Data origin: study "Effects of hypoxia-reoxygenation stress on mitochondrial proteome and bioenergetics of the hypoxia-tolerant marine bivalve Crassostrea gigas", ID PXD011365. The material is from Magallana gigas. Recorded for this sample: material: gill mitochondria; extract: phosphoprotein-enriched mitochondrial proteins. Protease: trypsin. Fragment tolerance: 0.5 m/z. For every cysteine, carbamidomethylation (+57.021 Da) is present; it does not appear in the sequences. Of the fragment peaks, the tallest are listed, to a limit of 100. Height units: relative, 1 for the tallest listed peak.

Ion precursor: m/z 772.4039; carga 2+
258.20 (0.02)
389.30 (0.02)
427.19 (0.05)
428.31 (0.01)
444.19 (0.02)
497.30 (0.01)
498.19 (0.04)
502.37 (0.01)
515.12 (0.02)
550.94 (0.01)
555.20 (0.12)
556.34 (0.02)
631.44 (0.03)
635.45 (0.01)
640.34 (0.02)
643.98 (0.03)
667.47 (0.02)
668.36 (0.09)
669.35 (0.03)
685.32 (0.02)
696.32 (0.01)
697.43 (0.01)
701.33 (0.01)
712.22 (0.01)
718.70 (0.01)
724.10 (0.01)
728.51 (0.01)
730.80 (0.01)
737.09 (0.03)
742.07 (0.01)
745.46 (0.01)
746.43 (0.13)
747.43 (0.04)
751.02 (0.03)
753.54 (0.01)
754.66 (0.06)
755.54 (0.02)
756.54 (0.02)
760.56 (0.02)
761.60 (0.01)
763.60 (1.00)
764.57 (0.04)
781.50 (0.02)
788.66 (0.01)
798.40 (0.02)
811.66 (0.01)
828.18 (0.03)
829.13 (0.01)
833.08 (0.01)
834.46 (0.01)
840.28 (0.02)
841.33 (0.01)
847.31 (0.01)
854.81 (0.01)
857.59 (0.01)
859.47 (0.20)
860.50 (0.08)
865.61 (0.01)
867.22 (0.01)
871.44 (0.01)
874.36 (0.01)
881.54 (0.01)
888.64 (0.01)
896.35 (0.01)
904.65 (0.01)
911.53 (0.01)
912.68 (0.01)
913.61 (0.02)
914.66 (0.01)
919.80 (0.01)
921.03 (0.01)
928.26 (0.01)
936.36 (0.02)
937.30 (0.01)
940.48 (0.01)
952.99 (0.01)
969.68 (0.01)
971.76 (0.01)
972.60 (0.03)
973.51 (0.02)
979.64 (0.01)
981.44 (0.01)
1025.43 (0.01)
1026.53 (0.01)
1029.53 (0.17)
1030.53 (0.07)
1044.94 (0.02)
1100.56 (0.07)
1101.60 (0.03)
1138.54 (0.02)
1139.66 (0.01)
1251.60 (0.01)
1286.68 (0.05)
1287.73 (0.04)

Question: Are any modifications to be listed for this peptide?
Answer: No modification to report.

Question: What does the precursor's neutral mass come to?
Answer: 1542.793 Da, obtained as 2 × (m/z − 1.00728).

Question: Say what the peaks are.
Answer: 389.30 is y3 +LEK, 631.44 is y5 +EL, 746.43 is y6 +D, 859.47 is y7 +L, 972.60 is y8 +L, 1029.53 is y9 +G, 1100.56 is y10 +A, 1286.68 is y11 +W, 643.98 is y11 2+, 427.19 is b3-NH3, 498.19 is b4-NH3, 555.20 is b5-NH3, 668.36 is b6-NH3, 763.60 is p-H2O 2+, 428.31 is b3-NH3 isotope, 556.34 is b5-NH3 isotope, 669.35 is b6-NH3 isotope, 747.43 is y6 isotope, 860.50 is y7 isotope, 973.51 is y8 isotope, 1030.53 is y9 isotope, 1101.60 is y10 isotope, 1287.73 is y11 isotope

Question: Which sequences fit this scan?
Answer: QEWAGLLDELLEK [0.99]

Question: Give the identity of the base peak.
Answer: The peak at m/z 763.60 is assigned to p-H2O 2+, which represents the whole peptide after loss of water.

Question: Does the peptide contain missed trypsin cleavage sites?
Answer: None present.

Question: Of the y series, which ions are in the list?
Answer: y3, y5, y6, y7, y8, y9, y10 and y11.

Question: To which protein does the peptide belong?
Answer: ATP-dependent 6-phosphofructokinase (A0A8W8NW87), residues 166 to 178; the same sequence is also encoded elsewhere (other genes: 2).